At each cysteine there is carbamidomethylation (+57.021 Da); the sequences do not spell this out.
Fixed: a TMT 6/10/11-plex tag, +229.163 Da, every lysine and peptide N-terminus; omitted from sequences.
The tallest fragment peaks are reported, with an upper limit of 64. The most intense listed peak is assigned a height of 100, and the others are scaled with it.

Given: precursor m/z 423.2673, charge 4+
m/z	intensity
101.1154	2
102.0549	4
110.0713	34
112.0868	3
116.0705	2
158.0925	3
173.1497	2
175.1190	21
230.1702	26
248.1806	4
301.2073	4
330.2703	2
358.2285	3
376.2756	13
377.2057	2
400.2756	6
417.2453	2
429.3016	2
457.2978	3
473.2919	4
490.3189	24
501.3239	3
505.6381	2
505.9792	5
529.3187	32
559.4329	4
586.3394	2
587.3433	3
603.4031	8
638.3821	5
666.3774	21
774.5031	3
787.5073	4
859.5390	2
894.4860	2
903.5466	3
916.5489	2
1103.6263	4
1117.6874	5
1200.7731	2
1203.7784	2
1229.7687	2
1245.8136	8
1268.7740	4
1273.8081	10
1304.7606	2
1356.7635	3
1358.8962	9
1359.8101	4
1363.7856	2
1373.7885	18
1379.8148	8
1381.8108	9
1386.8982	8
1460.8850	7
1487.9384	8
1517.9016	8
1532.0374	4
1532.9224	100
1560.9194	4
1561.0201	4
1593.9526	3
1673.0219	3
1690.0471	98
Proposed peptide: KAEEKLER
Match confidence: probable
Mods: only the fixed ones
Monoisotopic mass: 1689.0394 Da
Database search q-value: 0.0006
Order not shown by the fragments: A2-E3
Ions assigned:
imm(E) 102.0549
imm(R-NH3) 112.0868
y1-NH3+ 158.0925
y1+ 175.1190
intact tag 230.1702
y3+ 417.2453
b7+++ 505.9792
a1+ 559.4329
y4+ 774.5031
b3+ 787.5073
y5+ 903.5466
b4+ 916.5489
y7+ 1103.6263
a5+ 1245.8136
b5+ 1273.8081
a6+ 1358.8962
b6+ 1386.8982
parent+ 1690.0471

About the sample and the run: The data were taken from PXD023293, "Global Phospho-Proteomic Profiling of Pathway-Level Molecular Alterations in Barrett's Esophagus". The sample under study is from Homo sapiens. The sample: material: esophageal biopsy; multiplexed: Barrett's esophagus, paired adjacent normal and non-Barrett's control biopsies. Protease for the digest: trypsin. Note that the instrument was Q Exactive HF-X. Fragment m/z values are singly charged equivalents where a charge could be assigned, and as recorded otherwise.